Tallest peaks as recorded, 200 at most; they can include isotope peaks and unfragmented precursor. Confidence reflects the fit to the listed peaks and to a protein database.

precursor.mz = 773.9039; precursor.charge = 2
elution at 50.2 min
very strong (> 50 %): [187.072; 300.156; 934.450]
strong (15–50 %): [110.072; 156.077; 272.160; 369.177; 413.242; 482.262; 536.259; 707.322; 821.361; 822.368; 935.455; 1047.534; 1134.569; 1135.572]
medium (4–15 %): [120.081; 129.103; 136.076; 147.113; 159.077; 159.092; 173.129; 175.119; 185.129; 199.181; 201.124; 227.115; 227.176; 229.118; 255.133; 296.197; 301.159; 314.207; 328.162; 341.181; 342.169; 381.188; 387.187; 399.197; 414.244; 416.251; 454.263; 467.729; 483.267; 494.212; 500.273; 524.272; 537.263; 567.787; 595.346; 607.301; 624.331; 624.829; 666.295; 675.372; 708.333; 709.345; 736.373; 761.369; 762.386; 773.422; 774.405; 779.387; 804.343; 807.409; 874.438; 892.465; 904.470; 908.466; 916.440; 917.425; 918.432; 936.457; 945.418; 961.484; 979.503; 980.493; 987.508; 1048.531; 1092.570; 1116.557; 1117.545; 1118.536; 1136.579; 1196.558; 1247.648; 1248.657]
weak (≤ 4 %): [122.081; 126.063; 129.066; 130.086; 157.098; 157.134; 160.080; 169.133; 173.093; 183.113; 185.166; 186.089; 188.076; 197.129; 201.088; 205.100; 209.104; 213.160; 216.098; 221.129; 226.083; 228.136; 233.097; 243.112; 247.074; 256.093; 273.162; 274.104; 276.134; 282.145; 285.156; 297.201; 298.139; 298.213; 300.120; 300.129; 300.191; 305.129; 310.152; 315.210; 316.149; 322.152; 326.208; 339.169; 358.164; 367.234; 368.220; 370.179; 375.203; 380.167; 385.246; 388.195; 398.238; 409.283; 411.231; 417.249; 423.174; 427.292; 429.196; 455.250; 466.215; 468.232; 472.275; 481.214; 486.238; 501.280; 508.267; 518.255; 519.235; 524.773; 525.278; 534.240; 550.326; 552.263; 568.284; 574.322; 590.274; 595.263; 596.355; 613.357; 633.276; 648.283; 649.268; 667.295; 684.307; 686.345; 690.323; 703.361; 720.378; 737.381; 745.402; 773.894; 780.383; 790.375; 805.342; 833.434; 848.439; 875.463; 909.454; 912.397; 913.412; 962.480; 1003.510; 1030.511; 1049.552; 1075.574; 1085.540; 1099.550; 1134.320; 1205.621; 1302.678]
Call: DALLSIINGNHATAH (99%)
Modified residues: none
Chemical formula: C66H107N21O22
Monoisotopic mass: 1545.7900 Da
Matched intensity: 64%
Bond coverage: 12 of 14
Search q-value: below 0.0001
Measured neutral mass: 1545.793 Da
Residues whose order the peaks leave open: D1-A2, G9-N10
Matched peaks: imm(H) 110.072; y1 156.077; AL-CO internal 157.134; a2 159.077; a2 isotope 160.080; AT internal 173.093; LS-CO internal 173.129; LS-H2O internal 183.113; AL internal 185.129; b2 187.072; b2 isotope 188.076; LL-CO internal 199.181; LS internal 201.124; y2-H2O 209.104; y2 227.115; LL internal 227.176; IN internal 228.136; a3 272.160; a3 isotope 273.162; b3-H2O 282.145; ING internal 285.156; LLS-H2O internal 296.197; LLS-H2O internal isotope 297.201; ALL internal 298.213; b3 300.156; b3 isotope 301.159; y3-H2O 310.152; LLS internal 314.207; LLS internal isotope 315.210; y3 328.162; GNHA internal 380.167; y4-H2O 381.188; a4 385.246; IING internal 398.238; y4 399.197; b4 413.242; b4 isotope 414.244; NGNH internal 423.174; LLSI internal 427.292; y9++ 467.729; y9++ isotope 468.232; a5 472.275; b5-H2O 482.262; b5-H2O isotope 483.267; b5 500.273; b5 isotope 501.280; y10++ 524.272; y10++ isotope 524.773; y5 536.259; y5 isotope 537.263; y11++ 567.787; y11++ isotope 568.284; b6-H2O 595.346; b6-H2O isotope 596.355; b6 613.357; y12++ 624.331; y12++ isotope 624.829; y6-NH3 633.276; y7 707.322; y8-NH3 804.343; y8-NH3 isotope 805.342; y8 821.361; y8 isotope 822.368; y9-H2O 916.440; y9-NH3 917.425; y9-NH3 isotope 918.432; y9 934.450; y9 isotope 935.455; y9 2nd isotope 936.457; y10-NH3 1030.511; y10 1047.534; y10 isotope 1048.531; y11-H2O 1116.557; y11-NH3 1117.545; y11 1134.569; y11 isotope 1135.572; y11 2nd isotope 1136.579; y12 1247.648; y12 isotope 1248.657; b13-H2O 1302.678

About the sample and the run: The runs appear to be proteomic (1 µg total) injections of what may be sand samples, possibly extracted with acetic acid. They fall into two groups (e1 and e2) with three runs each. Proteins were subjected to digestion with trypsin. Fragmentation used: HCD.